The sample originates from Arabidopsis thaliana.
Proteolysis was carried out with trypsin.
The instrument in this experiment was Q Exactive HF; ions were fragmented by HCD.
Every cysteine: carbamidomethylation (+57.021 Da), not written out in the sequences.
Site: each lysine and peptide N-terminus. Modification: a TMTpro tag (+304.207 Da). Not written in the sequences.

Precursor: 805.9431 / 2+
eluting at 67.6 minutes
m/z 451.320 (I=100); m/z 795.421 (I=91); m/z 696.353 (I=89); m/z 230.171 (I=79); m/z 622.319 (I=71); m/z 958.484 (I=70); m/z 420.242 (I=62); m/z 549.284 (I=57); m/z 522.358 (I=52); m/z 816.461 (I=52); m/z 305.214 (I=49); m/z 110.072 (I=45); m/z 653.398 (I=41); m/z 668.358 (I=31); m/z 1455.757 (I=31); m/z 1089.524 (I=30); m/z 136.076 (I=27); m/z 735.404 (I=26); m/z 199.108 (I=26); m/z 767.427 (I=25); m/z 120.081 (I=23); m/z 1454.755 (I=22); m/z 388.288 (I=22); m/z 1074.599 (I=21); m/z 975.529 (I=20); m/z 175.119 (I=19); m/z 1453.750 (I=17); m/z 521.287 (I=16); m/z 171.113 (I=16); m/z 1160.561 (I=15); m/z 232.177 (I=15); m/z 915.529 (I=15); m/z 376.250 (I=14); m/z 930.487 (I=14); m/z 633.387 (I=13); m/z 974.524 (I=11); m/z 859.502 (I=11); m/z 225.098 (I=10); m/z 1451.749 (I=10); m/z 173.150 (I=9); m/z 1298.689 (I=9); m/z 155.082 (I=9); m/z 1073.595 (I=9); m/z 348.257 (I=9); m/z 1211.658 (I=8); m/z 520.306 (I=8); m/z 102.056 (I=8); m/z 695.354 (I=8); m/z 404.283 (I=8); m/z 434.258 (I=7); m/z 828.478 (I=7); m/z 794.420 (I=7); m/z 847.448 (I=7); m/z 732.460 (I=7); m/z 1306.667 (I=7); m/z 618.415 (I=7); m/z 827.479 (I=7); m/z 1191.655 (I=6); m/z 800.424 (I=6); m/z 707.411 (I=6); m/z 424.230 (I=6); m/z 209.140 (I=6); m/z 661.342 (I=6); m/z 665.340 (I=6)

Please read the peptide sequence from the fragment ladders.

The 2+ precursor ion, m/z 805.9431, has neutral mass 1609.872 Da.

y ladder as read from the C-terminus, with water plus a proton (19.018) as the base:
y1 451.320: +432.302 = K(+304.21)
y2 522.358: +71.038 = A
y3 653.398: +131.040 = M
y4 816.461: +163.063 = Y
y5 915.529: +99.068 = V
Between the last y ion and the whole peptide (MH+): 695.35 = an open gap

The b-ion series, read from the N-terminus, with a start of 1.007 (one proton):
b1 420.242: +419.235 = D with the terminal +304.21
b2 549.284: +129.042 = E
b3 696.353: +147.069 = F
b4 795.421: +99.068 = V
b5 958.484: +163.063 = Y
b6 1089.524: +131.040 = M
b7 1160.561: +71.037 = A
From: last b ion; to: whole peptide (MH+ - H2O); difference: 432.31 = K(+304.21)

The peptide DEFVYMAK is the match, with a theoretical mass of 1609.867 Da.

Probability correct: 99%
Peak labels:
- y1, 451.320
- y2, 522.358
- y3, 653.398
- y4, 816.461
- y5, 915.529
- b1, 420.242
- b2, 549.284
- b3, 696.353
- b4, 795.421
- b5, 958.484
- b6, 1089.524
- b7, 1160.561
- a2, 521.287
- a3, 668.358
- a4, 767.427
- a5, 930.487
- imm E, 102.056
- imm F, 120.081
- imm Y, 136.076
- intact tag, 305.214